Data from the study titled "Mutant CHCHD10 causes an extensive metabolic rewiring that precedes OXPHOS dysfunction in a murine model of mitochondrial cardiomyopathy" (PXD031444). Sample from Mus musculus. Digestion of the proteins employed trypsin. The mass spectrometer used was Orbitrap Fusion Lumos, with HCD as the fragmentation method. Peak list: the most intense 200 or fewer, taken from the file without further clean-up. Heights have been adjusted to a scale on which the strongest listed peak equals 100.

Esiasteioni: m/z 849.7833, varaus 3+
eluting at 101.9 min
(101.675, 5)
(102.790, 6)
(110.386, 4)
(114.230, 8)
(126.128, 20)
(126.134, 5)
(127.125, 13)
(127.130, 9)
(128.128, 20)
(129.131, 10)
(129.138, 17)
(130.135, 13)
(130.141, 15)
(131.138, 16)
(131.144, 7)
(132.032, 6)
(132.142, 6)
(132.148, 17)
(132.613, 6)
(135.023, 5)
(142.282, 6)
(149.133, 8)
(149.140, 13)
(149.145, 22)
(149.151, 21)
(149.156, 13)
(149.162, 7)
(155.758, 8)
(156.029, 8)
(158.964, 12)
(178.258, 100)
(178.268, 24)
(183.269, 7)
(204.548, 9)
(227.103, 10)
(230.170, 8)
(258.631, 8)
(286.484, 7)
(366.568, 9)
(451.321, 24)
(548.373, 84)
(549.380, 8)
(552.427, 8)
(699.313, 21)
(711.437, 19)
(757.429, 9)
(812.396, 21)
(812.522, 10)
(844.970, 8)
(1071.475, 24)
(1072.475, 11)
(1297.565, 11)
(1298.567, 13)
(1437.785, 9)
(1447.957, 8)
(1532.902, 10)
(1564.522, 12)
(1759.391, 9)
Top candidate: SPWEQAIGSDPELLEALYPK[TMTpro] 90%
Elemental formula: C111[13C]7H180N24[15N]2O36
Calculated mass: 2546.3229 Da
Error: +2.0 ppm
Matched intensity: 49%
Cleavages seen: 7 of 19
Protein match: Myozenin-2 (Myoz2, Q9JJW5)
Residues: 150-169
Residues the ladder does not order: S1-A6, G8-D10, P11-E12, L13-L17
Fragment matches: y(1) at 451.321, y(2) at 548.373, y(3) at 711.437, b(6) at 699.313, b(7) at 812.396, b(10) at 1071.475, b(12) at 1297.565, tag reporter at 126.128, tag reporter at 126.134, tag reporter at 127.125, tag reporter at 127.130, tag reporter at 128.128, tag reporter at 129.131, tag reporter at 129.138, tag reporter at 130.135, tag reporter at 130.141, tag reporter at 131.138, tag reporter at 131.144, tag reporter at 132.142, tag reporter at 132.148, y(2) iso1 at 549.380, b(10) iso1 at 1072.475, b(12) iso1 at 1298.567